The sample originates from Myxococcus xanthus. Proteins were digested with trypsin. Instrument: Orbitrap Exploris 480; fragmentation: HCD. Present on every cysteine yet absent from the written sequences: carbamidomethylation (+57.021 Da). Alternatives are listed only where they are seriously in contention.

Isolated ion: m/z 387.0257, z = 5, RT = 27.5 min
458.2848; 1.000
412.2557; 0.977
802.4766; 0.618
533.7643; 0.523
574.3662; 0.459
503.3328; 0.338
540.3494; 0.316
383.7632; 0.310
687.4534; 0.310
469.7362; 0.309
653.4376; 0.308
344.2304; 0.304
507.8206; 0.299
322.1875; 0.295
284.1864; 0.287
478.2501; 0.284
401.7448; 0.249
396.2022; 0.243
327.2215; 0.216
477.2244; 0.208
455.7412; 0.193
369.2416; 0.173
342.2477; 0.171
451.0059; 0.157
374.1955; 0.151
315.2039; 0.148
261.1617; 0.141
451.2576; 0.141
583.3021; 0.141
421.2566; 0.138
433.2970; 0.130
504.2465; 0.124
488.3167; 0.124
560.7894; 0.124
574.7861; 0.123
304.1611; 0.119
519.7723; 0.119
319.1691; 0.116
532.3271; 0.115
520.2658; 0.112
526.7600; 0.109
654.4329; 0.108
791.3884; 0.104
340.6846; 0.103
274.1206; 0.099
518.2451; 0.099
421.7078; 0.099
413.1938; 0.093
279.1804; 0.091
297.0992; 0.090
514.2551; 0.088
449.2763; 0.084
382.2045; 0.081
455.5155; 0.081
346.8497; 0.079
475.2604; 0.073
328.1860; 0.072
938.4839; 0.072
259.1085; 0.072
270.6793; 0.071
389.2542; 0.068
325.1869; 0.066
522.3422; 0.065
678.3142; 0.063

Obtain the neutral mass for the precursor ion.
1930.092 Da; that is (m/z − 1.00728) times 5.

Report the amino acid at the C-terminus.
K (lysine).

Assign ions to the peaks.
- b2, 261.16
- y5++, 270.68
- y3, 315.20
- y6++, 327.22
- y7++, 383.76
- b6++, 396.20
- y4, 412.26
- FQH internal, 413.19
- y8++, 433.30
- b7++, 469.74
- b8++, 533.76
- y5, 540.35
- b9-NH3++, 574.79
- b9++, 583.30
- y6, 653.44
- b6, 791.39

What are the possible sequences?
{"LFQHHQFQVILKPAPK": "99%"}